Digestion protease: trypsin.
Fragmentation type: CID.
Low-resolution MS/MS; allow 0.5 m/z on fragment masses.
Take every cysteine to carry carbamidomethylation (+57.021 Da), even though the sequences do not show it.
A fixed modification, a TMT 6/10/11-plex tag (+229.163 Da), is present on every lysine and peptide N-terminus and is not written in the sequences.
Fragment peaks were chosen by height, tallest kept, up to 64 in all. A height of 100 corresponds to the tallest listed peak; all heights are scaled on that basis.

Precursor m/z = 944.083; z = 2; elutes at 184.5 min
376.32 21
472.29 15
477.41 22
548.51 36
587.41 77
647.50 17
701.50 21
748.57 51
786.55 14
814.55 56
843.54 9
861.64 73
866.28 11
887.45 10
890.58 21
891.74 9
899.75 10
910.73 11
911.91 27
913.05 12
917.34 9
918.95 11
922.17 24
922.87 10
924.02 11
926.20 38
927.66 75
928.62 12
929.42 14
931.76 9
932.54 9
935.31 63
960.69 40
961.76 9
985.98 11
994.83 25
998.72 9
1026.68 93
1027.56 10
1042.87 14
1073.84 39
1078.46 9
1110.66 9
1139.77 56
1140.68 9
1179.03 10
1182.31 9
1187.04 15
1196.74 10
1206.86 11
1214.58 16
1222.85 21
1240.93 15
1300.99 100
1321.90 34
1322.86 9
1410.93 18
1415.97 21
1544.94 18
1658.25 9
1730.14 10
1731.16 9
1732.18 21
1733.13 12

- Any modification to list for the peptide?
  No.

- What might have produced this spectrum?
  {"LEDNLLVLTVATK": "near certain"}

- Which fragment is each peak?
  - 376.32: y1+
- 472.29: b2+
- 477.41: y2+
- 548.51: y3+
- 587.41: b3+
- 647.50: y4+
- 701.50: b4+
- 748.57: y5+
- 786.55: a5+
- 814.55: b5+
- 861.64: y6+
- 927.66: b6+
- 928.62: b6+ isotope
- 935.31: precursor-H2O++
- 960.69: y7+
- 961.76: y7+ isotope
- 998.72: a7+
- 1026.68: b7+
- 1027.56: b7+ isotope
- 1073.84: y8+
- 1139.77: b8+
- 1140.68: b8+ isotope
- 1222.85: b9-H2O+
- 1240.93: b9+
- 1300.99: y10+
- 1321.90: b10-H2O+
- 1410.93: b11+
- 1415.97: y11+
- 1544.94: y12+

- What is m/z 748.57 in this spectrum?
  mz=748.57; ion=y5+; description=the last 5 residues (TVATK), charge 1+

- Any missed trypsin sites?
  None.